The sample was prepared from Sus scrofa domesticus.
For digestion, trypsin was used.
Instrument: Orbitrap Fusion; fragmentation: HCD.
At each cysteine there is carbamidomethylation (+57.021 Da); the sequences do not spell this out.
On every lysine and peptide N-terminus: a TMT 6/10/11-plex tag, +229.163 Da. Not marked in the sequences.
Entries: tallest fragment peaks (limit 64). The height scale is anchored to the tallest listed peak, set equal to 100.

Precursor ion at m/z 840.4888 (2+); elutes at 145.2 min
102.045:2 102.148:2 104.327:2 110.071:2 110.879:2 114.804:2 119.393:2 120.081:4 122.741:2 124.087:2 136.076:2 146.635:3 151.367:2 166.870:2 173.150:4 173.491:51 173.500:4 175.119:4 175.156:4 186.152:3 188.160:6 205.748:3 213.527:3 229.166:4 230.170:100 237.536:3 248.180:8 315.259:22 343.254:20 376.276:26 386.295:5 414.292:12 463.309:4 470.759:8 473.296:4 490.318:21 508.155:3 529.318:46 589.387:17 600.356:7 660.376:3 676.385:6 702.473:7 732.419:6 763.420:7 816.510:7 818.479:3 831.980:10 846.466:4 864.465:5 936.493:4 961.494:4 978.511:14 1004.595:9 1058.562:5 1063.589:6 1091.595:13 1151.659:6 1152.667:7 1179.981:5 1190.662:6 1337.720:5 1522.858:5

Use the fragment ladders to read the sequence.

The uncharged mass of the precursor at m/z 840.4888 (2+) is 1678.963 Da.

Start at 19.018 (water plus a proton) and follow the y series from the C-terminus:
y1 376.276: +357.258 = K(+229.16)
y2 490.318: +114.042 = N
y3 589.387: +99.069 = V
y4 702.473: +113.086 = L/I
y5 816.510: +114.037 = N
y7 1004.595: +188.085 = a gap that could be S + T
y8 1151.659: +147.064 = F
y 1337.720: +186.061 = a gap that could be W, or A + D, or E + G
From: last y ion; to: whole peptide (MH+); difference: 342.25 = L/I with the terminal +229.16

Reading the b ions from the N-terminus, with a proton (1.007) as the start:
b1 343.254: +342.247 = L/I with the terminal +229.16
b2 414.292: +71.038 = A
b3 529.318: +115.026 = D
b4 676.385: +147.067 = F
b5 763.420: +87.035 = S
b6 864.465: +101.045 = T
b7 978.511: +114.046 = N
b8 1091.595: +113.084 = L/I
b9 1190.662: +99.067 = V
Spacing between the final b ion and MH+ minus water: 471.30 = a gap that could be K(+229.16) + N

Peptide matched to the spectrum: IADFSTNLVNK, computed mass 1678.966 Da. Telling L from I takes more than these masses.

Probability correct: 99%
Peaks accounted for: 120.081 [F immonium]; 230.170 [cleaved tag]; 315.259 [a1+]; 343.254 [b1+]; 376.276 [y1+]; 386.295 [a2+]; 414.292 [b2+]; 473.296 [y2-NH3+]; 490.318 [y2+]; 529.318 [b3+]; 589.387 [y3+]; 676.385 [b4+]; 702.473 [y4+]; 763.420 [b5+]; 816.510 [y5+]; 831.980 [prec-NH3++]; 864.465 [b6+]; 978.511 [b7+]; 1004.595 [y7+]; 1091.595 [b8+]; 1151.659 [y8+]; 1152.667 [y8+ isotope]; 1190.662 [b9+]; 1337.720 [y10+]